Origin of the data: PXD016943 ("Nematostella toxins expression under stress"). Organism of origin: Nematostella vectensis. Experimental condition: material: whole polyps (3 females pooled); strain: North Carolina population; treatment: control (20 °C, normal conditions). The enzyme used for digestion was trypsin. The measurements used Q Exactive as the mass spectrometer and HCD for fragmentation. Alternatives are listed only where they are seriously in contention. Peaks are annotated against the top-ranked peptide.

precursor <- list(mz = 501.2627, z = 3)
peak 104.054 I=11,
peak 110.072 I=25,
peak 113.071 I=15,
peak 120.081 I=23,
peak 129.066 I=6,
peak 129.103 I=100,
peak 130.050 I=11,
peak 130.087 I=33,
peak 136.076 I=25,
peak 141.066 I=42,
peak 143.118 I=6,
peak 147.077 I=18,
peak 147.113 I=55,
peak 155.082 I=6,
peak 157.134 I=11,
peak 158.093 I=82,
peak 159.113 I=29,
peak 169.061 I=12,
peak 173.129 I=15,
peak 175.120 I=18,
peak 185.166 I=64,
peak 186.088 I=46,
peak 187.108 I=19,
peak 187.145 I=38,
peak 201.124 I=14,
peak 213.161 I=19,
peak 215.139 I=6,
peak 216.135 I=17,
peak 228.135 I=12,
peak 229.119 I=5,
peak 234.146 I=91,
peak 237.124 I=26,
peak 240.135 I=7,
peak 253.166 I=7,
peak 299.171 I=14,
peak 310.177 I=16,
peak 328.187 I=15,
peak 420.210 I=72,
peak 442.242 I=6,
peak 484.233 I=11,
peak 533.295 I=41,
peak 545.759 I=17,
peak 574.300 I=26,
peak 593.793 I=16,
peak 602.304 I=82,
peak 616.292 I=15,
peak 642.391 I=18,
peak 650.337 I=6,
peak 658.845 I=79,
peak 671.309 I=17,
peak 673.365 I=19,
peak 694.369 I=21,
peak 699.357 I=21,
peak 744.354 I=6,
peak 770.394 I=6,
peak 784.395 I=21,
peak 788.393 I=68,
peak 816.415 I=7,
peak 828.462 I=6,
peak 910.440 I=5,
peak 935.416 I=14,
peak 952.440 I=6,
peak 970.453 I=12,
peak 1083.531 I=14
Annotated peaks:
147.113,y1
234.146,y2
420.210,y4
533.295,y5
545.759,y10^2
602.304,y11^2
658.845,y12^2
694.369,y13^2
186.088,b2
299.171,b3
129.103,y1-18
130.087,y1-17
216.135,y2-18
744.354,y7-18
593.793,y11-17^2
650.337,y12-17^2
169.061,b2-17
158.093,a2
201.124,internal DL-28
229.119,internal DL
442.242,internal IRGD
Peptide call: NAIIRGDNDLGESK (99%)
Modified residues: none; Elemental formula: C61H104N20O24; Calculated mass: 1500.7532 Da; Share of listed intensity explained: 51%; Bonds covered: 8 of 13; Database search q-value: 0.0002; From protein: Tropomyosin 3 (Q0ZDL9); Protein positions: 192-205; Protein's organism: Nematostella vectensis; Measured neutral mass: 1500.766 Da